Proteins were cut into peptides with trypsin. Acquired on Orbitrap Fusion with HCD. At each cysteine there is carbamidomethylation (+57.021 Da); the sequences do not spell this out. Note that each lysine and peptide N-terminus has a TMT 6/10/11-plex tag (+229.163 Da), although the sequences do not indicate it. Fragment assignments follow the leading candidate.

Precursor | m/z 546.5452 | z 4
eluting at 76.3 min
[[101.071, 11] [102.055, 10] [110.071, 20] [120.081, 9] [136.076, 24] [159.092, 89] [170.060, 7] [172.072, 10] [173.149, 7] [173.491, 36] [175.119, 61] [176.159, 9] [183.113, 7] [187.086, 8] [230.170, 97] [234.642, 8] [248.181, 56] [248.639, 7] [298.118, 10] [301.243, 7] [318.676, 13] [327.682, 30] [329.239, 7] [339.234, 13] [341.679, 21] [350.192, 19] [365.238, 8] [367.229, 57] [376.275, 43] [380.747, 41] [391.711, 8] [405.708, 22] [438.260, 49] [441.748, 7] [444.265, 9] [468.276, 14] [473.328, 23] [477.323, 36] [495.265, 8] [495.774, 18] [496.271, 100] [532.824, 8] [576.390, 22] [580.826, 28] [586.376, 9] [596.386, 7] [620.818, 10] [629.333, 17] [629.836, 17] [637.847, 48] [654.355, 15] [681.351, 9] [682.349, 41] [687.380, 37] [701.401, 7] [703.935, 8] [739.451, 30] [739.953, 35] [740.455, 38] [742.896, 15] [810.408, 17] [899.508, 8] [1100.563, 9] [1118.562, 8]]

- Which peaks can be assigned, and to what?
    175.12 y1
  380.75 y4++
  438.26 y5++
  495.77 y6++
  580.83 y8++
  637.85 y9++
  687.38 y10++
  367.23 b1
  496.27 b2
  248.64 b2++
  682.35 b3
  341.68 b3++
  810.41 b4
  405.71 b4++
  629.33 y9-NH3++
  742.90 y11-NH3++
  339.23 a1
  468.28 a2
  654.36 a3
  172.07 int. NG
  586.38 int. DIK
  701.40 int. DDIK
  101.07 immonium Q
  102.06 immonium E
  110.07 immonium H
  159.09 immonium W
  230.17 cleaved tag
  629.84 y9-NH3++ iso1

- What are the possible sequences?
  #1 HEWQVNGLDDIKDR (secure, 99%)

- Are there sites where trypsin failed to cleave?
  1 found, after K12.